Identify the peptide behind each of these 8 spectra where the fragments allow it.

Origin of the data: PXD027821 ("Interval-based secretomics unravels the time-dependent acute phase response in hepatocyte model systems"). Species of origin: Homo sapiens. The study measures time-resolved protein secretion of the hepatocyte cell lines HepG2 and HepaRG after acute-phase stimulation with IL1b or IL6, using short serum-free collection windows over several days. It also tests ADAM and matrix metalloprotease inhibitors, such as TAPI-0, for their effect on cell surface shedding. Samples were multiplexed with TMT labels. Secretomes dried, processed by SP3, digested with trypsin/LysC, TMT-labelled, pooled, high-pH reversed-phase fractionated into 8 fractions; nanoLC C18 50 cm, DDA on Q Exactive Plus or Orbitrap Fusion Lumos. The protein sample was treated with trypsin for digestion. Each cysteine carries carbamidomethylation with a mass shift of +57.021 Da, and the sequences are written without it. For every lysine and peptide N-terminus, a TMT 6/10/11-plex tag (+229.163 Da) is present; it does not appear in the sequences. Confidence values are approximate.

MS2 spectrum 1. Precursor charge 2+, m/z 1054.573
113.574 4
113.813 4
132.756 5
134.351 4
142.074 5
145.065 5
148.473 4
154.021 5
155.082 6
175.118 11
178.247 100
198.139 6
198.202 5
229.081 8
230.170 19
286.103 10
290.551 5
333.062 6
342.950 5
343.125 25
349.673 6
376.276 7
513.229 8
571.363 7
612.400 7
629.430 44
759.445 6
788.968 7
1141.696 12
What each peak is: no assignments
Candidates: not identified
Observed mass: 2107.131 Da

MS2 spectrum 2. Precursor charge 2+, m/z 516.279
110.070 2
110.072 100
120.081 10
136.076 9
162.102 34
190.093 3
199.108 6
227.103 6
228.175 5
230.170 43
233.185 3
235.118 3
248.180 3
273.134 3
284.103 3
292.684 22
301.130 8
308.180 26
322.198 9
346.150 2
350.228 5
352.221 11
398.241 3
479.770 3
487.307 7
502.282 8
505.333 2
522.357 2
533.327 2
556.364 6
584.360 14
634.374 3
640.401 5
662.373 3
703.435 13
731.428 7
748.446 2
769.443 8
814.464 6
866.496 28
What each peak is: no assignments
Candidates: unidentified
Observed mass: 1030.543 Da

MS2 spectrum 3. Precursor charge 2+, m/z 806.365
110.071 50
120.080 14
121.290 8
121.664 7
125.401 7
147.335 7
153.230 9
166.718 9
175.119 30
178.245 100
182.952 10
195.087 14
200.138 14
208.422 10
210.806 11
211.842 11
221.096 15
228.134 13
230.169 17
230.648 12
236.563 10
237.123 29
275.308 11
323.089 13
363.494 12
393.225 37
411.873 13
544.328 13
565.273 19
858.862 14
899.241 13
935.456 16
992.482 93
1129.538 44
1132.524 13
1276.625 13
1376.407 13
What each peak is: no assignments
Candidates: no confident match
Observed mass: 1610.715 Da

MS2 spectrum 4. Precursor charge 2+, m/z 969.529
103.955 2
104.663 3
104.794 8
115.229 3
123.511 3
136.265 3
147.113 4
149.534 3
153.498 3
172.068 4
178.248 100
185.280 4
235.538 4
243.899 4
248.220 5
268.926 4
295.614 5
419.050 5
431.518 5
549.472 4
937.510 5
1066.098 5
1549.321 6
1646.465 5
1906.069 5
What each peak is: no assignments
Candidates: no confident match
Observed mass: 1937.043 Da

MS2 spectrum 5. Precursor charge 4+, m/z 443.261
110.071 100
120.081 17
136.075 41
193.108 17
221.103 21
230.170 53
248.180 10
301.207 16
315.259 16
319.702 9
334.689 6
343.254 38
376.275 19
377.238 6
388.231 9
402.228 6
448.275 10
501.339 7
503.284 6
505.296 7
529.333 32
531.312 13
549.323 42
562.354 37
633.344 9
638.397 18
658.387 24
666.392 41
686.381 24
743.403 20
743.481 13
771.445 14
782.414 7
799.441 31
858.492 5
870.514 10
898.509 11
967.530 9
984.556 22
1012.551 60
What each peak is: {"y1": 376.275, "y2": 562.354, "b4": 799.441, "b5": 898.509, "b6": 1012.551, "b4-NH3": 782.414, "a4": 771.445, "a5": 870.514, "a6": 984.556, "immonium H": 110.071, "immonium F": 120.081, "cleaved tag": 230.170}
Candidates: {"HRFEVNPVWK": "80%"}
Observed mass: 1769.015 Da

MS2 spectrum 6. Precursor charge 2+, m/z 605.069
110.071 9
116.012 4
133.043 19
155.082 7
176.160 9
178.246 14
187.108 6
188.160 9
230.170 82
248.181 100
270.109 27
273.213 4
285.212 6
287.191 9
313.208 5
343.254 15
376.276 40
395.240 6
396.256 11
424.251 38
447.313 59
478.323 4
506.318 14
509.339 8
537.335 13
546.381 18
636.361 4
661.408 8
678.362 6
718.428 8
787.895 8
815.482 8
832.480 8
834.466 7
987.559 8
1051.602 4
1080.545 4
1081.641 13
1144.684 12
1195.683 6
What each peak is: no assignments
Candidates: none found
Observed mass: 1208.123 Da

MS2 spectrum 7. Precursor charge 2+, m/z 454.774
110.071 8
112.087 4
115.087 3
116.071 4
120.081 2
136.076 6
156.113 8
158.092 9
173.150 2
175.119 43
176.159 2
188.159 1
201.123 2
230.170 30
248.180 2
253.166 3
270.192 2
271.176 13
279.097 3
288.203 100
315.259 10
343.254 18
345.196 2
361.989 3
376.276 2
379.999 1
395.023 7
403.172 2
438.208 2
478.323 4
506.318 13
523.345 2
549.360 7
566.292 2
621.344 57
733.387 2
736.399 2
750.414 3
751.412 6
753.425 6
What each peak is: no assignments
Candidates: none found
Observed mass: 907.533 Da

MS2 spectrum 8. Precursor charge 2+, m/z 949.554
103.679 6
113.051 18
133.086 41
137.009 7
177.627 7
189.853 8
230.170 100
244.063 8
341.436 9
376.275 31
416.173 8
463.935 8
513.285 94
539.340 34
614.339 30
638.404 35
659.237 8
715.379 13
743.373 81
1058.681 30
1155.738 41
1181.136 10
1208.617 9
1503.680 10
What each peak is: no assignments
Candidates: unassigned
Observed mass: 1897.093 Da